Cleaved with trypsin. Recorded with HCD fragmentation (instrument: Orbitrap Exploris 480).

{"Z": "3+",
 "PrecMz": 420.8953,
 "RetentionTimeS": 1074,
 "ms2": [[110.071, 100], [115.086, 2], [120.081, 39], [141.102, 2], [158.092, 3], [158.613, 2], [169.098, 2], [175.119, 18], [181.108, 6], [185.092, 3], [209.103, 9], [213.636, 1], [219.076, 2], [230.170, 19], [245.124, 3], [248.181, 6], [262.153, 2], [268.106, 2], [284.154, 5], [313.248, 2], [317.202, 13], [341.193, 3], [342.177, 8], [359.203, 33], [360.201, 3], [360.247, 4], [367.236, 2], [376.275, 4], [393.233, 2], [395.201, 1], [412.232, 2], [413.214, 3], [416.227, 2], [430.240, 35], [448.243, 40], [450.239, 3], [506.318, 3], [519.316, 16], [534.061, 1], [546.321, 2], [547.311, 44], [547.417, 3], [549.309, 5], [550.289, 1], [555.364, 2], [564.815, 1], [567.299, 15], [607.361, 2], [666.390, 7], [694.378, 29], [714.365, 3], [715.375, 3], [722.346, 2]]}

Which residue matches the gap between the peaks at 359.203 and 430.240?
Taking the difference yields 71.037, in agreement with alanine (A), residue mass 71.037.

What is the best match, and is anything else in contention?
[+229.1629]-SMVFHAPSR
Confidence in the match: 99%

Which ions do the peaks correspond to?
175.119 = y1, 262.153 = y2, 359.203 = y3, 430.240 = y4, 567.299 = y5, 284.154 = y5(2+), 714.365 = y6, 317.202 = b1, 448.243 = b2, 547.311 = b3, 694.378 = b4, 416.227 = b5(2+), 158.092 = y1-17, 245.124 = y2-17, 341.193 = y3-18, 342.177 = y3-17, 412.232 = y4-18, 413.214 = y4-17, 519.316 = a3, 141.102 = internal-AP-28, 169.098 = internal-AP, 181.108 = internal-HA-28, 185.092 = internal-PS, 209.103 = internal-HA, 110.071 = imm H, 120.081 = imm F, 230.170 = cleaved tag